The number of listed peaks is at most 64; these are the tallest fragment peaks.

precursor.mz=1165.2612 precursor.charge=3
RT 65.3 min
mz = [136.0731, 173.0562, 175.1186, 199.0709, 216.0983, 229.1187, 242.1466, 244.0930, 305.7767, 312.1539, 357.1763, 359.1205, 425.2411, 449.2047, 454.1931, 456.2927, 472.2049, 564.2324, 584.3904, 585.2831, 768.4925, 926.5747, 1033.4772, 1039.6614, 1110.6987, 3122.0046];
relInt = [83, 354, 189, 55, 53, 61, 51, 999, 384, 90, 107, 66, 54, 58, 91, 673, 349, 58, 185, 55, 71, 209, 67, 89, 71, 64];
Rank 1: DGAIDLGYDLLM(ox)TMAGMSGGPMGLAISAALKPALR
Posterior probability: 20%
Runners-up: DGAIDLGYDLLMTMAGMSGGPM(ox)GLAISAALKPALR (confidence 20%); DGAIDLGYDLLMTM(ox)AGMSGGPMGLAISAALKPALR (confidence 20%); DGAIDLGYDLLMTMAGM(ox)SGGPMGLAISAALKPALR (confidence 20%)
The peaks do not settle the modification site.
Measured neutral mass: 3492.762 Da
What each peak is under the best match: y1 at 175.12; y4 at 456.29; y5 at 584.39; y9 at 926.57; y10 at 1039.66; y11 at 1110.70; b2 at 173.06; b3 at 244.09; b4 at 357.18; b5 at 472.20; b6 at 585.28; b10 at 1033.48; b5-H2O at 454.19; a3 at 216.10; internal ID at 229.12; internal DLGY at 449.20; Imm-Y at 136.07

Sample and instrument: Sampled organism(s): Homo sapiens. The study characterises the protein composition of HDL particles isolated from plasma of non-diabetic hemodialysis patients and compares it with HDL from healthy potential kidney donors. Label-free quantification identifies HDL proteins that are more or less abundant in hemodialysis patients. Recorded for this sample: material: HDL from plasma; clinical group: hemodialysis, non-diabetic. Digested with trypsin. The spectra were recorded on Q Exactive.